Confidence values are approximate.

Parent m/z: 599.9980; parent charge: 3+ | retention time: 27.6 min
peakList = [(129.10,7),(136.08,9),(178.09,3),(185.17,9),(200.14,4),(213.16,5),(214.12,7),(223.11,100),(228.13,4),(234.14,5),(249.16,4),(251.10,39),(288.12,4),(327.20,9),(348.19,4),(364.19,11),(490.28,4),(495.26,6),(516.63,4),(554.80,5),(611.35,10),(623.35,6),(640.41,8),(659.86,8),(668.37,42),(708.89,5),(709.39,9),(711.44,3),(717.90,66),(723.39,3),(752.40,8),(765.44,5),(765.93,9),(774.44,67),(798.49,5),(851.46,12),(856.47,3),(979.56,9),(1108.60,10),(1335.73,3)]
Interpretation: SYIVNLEKVEKFNSK (99%)
Calculated monoisotopic mass: 1796.9672 Da
Error: +2.7 ppm
Intensity explained: 94%
Measured neutral mass: 1796.972 Da
Fragment ions: 129.10 is y1-H2O, 136.08 is imm. Y, 185.17 is IV-CO internal, 200.14 is NL-CO internal, 213.16 is IV internal, 214.12 is VN internal, 223.11 is a2, 228.13 is NL internal, 234.14 is y2, 251.10 is b2, 327.20 is IVN internal, 348.19 is y3, 364.19 is b3, 490.28 is y8++, 495.26 is y4, 516.63 is y13+++, 554.80 is y9++, 611.35 is y10++, 623.35 is y5, 659.86 is y11-NH3++, 668.37 is y11++, 708.89 is y12-H2O++, 709.39 is y12-NH3++, 717.90 is y12++, 752.40 is y6, 765.44 is y13-H2O++, 765.93 is y13-NH3++, 774.44 is y13++, 851.46 is y7, 979.56 is y8, 1108.60 is y9, 1335.73 is y11

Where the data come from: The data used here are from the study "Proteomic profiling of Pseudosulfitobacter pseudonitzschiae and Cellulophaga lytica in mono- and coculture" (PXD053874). Organisms in this study: Cellulophaga lytica and Pseudosulfitobacter pseudonitzschiae. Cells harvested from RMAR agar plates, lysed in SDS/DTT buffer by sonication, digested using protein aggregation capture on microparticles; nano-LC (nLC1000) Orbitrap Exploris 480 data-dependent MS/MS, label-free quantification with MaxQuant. Conditions of this sample: material: cells from agar colonies; medium: RMAR agar (1.2% agar). Digestion of the proteins employed trypsin. Acquisition details: instrument Orbitrap Exploris 480, fragmentation HCD.